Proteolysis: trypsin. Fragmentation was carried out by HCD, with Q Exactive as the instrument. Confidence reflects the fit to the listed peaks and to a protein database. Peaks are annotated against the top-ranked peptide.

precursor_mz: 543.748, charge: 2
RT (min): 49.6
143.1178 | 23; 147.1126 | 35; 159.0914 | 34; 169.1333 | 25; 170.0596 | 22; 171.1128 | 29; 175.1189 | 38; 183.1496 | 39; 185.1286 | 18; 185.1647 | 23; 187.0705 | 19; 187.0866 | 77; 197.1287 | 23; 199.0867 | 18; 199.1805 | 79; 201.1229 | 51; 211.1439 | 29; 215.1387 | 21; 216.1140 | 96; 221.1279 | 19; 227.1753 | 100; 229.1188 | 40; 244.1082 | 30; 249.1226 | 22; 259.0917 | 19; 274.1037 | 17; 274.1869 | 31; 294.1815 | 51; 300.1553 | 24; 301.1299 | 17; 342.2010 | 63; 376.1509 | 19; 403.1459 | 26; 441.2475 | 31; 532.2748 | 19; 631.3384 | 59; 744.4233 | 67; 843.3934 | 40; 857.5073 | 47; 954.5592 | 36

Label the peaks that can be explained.
y1 at 147.1126 | y2 at 294.1815 | y3 at 441.2475 | y7 at 843.3934 | b2 at 244.1082 | a2 at 216.1140 | internal-SGE at 274.1037 | internal-SGEE at 403.1459 | W immonium at 159.0914

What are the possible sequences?
GWSGEEFFK
Confidence: very strong

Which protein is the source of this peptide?
Pyranose dehydrogenase 3 (MMYC01_200074, A0A150ASY8), residues 118 to 126.

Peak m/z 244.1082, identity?
m/z 244.1082 is identified as b2, representing the first 2 residues (GW), charge 1+.